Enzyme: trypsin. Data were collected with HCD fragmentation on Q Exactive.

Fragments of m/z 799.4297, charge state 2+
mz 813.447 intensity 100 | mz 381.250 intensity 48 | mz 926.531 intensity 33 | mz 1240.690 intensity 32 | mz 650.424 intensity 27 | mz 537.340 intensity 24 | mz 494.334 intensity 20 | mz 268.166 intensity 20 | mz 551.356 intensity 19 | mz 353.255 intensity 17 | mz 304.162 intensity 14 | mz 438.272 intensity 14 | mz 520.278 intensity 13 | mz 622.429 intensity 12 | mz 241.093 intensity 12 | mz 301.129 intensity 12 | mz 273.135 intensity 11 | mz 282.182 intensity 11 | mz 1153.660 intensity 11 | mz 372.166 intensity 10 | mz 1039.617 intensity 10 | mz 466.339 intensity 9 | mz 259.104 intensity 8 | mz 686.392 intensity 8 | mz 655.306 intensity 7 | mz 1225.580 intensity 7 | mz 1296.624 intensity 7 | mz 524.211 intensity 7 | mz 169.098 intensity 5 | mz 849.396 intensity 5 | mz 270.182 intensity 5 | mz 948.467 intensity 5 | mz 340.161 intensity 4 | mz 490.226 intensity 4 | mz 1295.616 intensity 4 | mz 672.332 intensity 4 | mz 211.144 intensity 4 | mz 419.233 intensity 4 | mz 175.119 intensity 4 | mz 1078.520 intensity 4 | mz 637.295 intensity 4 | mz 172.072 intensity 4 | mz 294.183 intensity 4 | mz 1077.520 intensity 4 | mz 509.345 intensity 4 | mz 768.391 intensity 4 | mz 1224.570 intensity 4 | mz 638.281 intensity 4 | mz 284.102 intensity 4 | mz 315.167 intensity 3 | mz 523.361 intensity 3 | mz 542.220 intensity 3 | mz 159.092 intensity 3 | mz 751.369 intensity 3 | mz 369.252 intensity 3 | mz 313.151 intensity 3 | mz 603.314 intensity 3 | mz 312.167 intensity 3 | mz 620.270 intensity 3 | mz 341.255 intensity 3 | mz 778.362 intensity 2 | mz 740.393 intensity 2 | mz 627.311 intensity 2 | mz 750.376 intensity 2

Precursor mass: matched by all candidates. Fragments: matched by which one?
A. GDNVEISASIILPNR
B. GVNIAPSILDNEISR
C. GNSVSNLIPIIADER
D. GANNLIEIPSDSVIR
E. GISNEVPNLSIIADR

GNSVSNLIPIIADER, option C. The b and y ion matches total 1 for A, 1 for B, 12 for C, 1 for D and 1 for E.

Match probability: 0.99
Peak annotations: b2 = 172.072 | y1 = 175.119 | b3-18 = 241.093 | b3 = 259.104 | y2 = 304.162 | int(SNL) = 315.167 | b4-18 = 340.161 | int(NLIP) = 438.272 | y4 = 490.226 | b6-17 = 542.220 | y5 = 603.314 | b7-17 = 655.306 | b7 = 672.332 | b8-17 = 768.391 | y7 = 813.447 | y8 = 926.531 | y9 = 1039.617 | y10 = 1153.660 | y11 = 1240.690